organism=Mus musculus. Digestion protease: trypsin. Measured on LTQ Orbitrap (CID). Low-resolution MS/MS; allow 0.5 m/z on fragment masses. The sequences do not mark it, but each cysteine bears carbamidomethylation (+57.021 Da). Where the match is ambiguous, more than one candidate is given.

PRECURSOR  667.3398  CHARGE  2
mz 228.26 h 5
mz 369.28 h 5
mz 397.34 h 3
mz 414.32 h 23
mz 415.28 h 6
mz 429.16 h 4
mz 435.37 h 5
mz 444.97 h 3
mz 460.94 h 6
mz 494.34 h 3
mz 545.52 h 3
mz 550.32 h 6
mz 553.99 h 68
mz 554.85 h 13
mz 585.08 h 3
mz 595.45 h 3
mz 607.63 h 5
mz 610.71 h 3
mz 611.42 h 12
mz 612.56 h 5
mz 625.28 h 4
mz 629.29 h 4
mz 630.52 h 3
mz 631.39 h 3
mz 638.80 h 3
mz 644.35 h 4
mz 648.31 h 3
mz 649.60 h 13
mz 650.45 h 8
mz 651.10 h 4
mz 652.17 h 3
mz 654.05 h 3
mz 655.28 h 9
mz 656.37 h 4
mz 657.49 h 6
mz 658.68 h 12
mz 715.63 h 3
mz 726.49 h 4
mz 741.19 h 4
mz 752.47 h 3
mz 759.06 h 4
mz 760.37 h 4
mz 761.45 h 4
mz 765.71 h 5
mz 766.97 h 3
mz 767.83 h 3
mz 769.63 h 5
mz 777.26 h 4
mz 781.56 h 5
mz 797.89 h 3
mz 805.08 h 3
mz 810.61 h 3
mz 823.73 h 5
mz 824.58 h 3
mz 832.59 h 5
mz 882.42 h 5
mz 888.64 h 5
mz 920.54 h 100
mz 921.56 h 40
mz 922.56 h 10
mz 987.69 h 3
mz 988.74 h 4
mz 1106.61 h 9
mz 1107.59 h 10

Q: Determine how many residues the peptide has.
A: The peptide is 10 residues long.

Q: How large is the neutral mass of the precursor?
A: Take the m/z, subtract 1.00728, multiply what remains by 2, and you get 1332.665 Da.

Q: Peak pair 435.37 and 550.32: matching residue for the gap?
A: The spacing of 114.95 matches aspartate (D), whose residue mass is 115.03.

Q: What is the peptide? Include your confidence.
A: LNWPCLDFLR [99%]

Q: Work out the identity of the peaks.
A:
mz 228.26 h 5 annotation b2
mz 369.28 h 5 annotation unassigned
mz 397.34 h 3 annotation b3-NH3
mz 414.32 h 23 annotation b3
mz 415.28 h 6 annotation b3 iso1
mz 429.16 h 4 annotation unassigned
mz 435.37 h 5 annotation y3
mz 444.97 h 3 annotation unassigned
mz 460.94 h 6 annotation unassigned
mz 494.34 h 3 annotation b4-NH3
mz 545.52 h 3 annotation unassigned
mz 550.32 h 6 annotation y4
mz 553.99 h 68 annotation y8^2
mz 554.85 h 13 annotation unassigned
mz 585.08 h 3 annotation unassigned
mz 595.45 h 3 annotation unassigned
mz 607.63 h 5 annotation unassigned
mz 610.71 h 3 annotation unassigned
mz 611.42 h 12 annotation unassigned
mz 612.56 h 5 annotation unassigned
mz 625.28 h 4 annotation unassigned
mz 629.29 h 4 annotation unassigned
mz 630.52 h 3 annotation unassigned
mz 631.39 h 3 annotation unassigned
mz 638.80 h 3 annotation unassigned
mz 644.35 h 4 annotation unassigned
mz 648.31 h 3 annotation unassigned
mz 649.60 h 13 annotation unassigned
mz 650.45 h 8 annotation unassigned
mz 651.10 h 4 annotation unassigned
mz 652.17 h 3 annotation unassigned
mz 654.05 h 3 annotation unassigned
mz 655.28 h 9 annotation unassigned
mz 656.37 h 4 annotation unassigned
mz 657.49 h 6 annotation unassigned
mz 658.68 h 12 annotation precursor-H2O^2
mz 715.63 h 3 annotation unassigned
mz 726.49 h 4 annotation unassigned
mz 741.19 h 4 annotation unassigned
mz 752.47 h 3 annotation unassigned
mz 759.06 h 4 annotation unassigned
mz 760.37 h 4 annotation unassigned
mz 761.45 h 4 annotation unassigned
mz 765.71 h 5 annotation unassigned
mz 766.97 h 3 annotation unassigned
mz 767.83 h 3 annotation unassigned
mz 769.63 h 5 annotation unassigned
mz 777.26 h 4 annotation unassigned
mz 781.56 h 5 annotation unassigned
mz 797.89 h 3 annotation unassigned
mz 805.08 h 3 annotation unassigned
mz 810.61 h 3 annotation unassigned
mz 823.73 h 5 annotation unassigned
mz 824.58 h 3 annotation unassigned
mz 832.59 h 5 annotation unassigned
mz 882.42 h 5 annotation b7-NH3
mz 888.64 h 5 annotation unassigned
mz 920.54 h 100 annotation y7
mz 921.56 h 40 annotation y7 iso1
mz 922.56 h 10 annotation unassigned
mz 987.69 h 3 annotation unassigned
mz 988.74 h 4 annotation unassigned
mz 1106.61 h 9 annotation y8
mz 1107.59 h 10 annotation unassigned

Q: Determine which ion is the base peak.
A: m/z 920.54 corresponds to y7, i.e. the last 7 residues (PCLDFLR), charge 1+.

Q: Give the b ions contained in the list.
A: b2 and b3.

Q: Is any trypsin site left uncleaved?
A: None.

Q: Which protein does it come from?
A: CKLF-like MARVEL transmembrane domain-containing protein 5 (Cmtm5, Q9D6G9), residues 88 to 97.